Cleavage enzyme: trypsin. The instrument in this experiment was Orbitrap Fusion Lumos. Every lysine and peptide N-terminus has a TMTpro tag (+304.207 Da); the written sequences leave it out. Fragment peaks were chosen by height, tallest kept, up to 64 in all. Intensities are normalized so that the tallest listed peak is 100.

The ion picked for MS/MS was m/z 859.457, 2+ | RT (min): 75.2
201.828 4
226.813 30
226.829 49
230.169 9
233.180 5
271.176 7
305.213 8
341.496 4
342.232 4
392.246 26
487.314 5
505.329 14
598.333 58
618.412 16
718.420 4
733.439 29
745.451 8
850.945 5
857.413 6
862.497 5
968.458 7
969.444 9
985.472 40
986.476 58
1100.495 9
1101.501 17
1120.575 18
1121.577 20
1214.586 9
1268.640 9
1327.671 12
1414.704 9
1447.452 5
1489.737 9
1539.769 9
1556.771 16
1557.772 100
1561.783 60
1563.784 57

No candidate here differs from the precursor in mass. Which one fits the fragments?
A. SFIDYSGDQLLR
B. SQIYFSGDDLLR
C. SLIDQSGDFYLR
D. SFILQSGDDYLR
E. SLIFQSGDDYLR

C (SLIDQSGDFYLR). A count of matched b and y ions gives 1 for A, 1 for B, 9 for C, 1 for D and 4 for E.

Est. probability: 0.99
Peak annotations: {"y2-NH3": 271.176, "whole tag": 305.213, "b1": 392.246, "b2-H2O": 487.314, "b2": 505.329, "y4": 598.333, "b3": 618.412, "b4": 733.439, "precursor-NH3++": 850.945, "y7": 857.413, "y8": 985.472, "y9": 1100.495, "b8": 1120.575, "b8 iso1": 1121.577}